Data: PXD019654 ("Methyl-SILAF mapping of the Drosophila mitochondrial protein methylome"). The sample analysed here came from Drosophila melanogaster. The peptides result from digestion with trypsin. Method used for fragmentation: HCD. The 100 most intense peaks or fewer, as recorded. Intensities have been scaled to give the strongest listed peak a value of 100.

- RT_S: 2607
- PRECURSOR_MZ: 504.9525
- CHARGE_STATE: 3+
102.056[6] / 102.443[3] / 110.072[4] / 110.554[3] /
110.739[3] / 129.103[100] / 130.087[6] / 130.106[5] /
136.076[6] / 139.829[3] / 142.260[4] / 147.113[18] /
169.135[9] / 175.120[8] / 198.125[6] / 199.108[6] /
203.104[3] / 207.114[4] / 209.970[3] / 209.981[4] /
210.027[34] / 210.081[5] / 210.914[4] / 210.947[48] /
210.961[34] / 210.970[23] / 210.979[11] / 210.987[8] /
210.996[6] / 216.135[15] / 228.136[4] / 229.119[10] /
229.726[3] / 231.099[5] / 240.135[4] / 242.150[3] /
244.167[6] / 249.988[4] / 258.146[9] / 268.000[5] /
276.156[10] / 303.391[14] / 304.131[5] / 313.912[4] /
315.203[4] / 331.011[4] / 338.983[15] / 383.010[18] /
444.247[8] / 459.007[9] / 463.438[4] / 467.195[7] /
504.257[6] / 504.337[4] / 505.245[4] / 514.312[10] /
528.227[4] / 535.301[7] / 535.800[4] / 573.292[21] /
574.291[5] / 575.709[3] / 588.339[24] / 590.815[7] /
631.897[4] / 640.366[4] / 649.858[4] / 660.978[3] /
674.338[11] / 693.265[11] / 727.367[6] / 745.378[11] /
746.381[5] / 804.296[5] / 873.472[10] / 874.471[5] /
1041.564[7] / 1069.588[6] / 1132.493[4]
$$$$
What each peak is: 129.103: y1-H2O+, 573.292: y5+, 147.113: y1+, 216.135: b2+, 674.338: y6+, 745.378: y7+, 276.156: y2+, 873.472: y8+, 258.146: y2-H2O+, 444.247: b4+, 535.301: y10++, 590.815: y11-H2O++, 199.108: b2-NH3+, 130.087: y1-NH3+, 1069.588: y10+, 727.367: y7-H2O+, 102.056: E immonium, 198.125: b2-H2O+, 574.291: y5+ 13C, 130.106: y1-H2O+ 13C, 874.471: y8+ 13C, 746.381: y7+ 13C, 640.366: b6+, 315.203: b3+, 535.800: y10++ 13C, 203.104: y3++
Sequence: SKVEPVKATPAEEK (0.90)
Molecular formula: C66H113N17O23
Bonds covered: 10 of 13
Source protein: MICOS complex subunit Mic60 (Mitofilin, P91928)
Position in protein: 170-183
Taxon: Drosophila melanogaster
Observed mass: 1511.836 Da
Order taken from the database: S1-K2, P5-V6, P10-A11